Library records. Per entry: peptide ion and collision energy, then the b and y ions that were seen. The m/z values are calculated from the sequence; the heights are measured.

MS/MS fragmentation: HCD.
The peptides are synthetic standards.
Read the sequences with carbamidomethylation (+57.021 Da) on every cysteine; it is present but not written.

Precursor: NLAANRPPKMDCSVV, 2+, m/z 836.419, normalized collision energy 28
228.134 = 100 "b2"
640.353 = 92 "b6"
299.171 = 61 "b3"
1208.620 = 37 "b11"
1032.485 = 36 "y9"
722.855 = 34 "y13++"
1373.666 = 30 "y12"
777.879 = 30 "b14++"
1444.703 = 27 "y13"
962.553 = 22 "b9"
1093.594 = 20 "b10"
779.397 = 20 "y14++"
1302.629 = 17 "y11"
604.814 = 16 "b11++"
728.345 = 12 "b13++"

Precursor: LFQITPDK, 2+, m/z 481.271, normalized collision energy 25
701.383 = 100 "y6"
261.160 = 32 "b2"
573.324 = 30 "y5"
359.193 = 29 "y3"
848.451 = 28 "y7"
460.240 = 20 "y4"
389.218 = 16 "b3"
424.729 = 14 "y7++"
351.195 = 10 "y6++"
147.113 = 4 "y1"
603.350 = 1 "b5"
502.302 = 1 "b4"

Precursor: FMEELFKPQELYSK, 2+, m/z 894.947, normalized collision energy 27
864.446 = 100 "y7"
1139.609 = 63 "y9"
992.541 = 50 "y8"
537.201 = 39 "b4"
797.354 = 37 "b6"
755.893 = 36 "y12++"
234.145 = 34 "y2"
650.285 = 31 "b5"
821.413 = 28 "y13++"
397.208 = 26 "y3"
1252.694 = 26 "y10"
691.372 = 23 "y11++"
1392.687 = 23 "b11"
821.895 = 18 "b13++"
510.292 = 18 "y4"
279.116 = 17 "b2"
1555.750 = 17 "b12"
1279.603 = 16 "b10"
1642.782 = 15 "b13"
147.113 = 8 "y1"

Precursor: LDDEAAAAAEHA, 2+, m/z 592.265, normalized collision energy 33
227.114 = 100 "y2"
640.305 = 61 "y7"
569.268 = 57 "y6"
344.145 = 53 "b3"
229.118 = 50 "b2"
711.342 = 45 "y8"
498.231 = 45 "y5"
427.194 = 41 "y4"
356.156 = 29 "y3"
955.412 = 25 "y10"
1070.438 = 20 "y11"
473.188 = 12 "b4"
840.385 = 11 "y9"
544.225 = 6 "b5"
615.262 = 3 "b6"
686.299 = 1 "b7"
757.336 = 1 "b8"
320.656 = 1 "y7++"

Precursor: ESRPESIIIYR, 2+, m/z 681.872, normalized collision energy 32
617.351 = 100 "y10++"
990.562 = 51 "y8"
175.119 = 23 "y1"
373.183 = 22 "b3"
912.479 = 16 "b8"
764.466 = 14 "y6"
1025.563 = 13 "b9"
495.785 = 11 "y8++"
1188.626 = 10 "b10"
799.394 = 10 "b7"
564.350 = 6 "y4"
599.278 = 6 "b5"
338.182 = 5 "y2"
451.266 = 4 "y3"
893.509 = 4 "y7"
573.835 = 4 "y9++"
677.434 = 3 "y5"
686.310 = 2 "b6"
400.201 = 2 "b7++"
456.743 = 2 "b8++"
470.236 = 1 "b4"
217.082 = 1 "b2"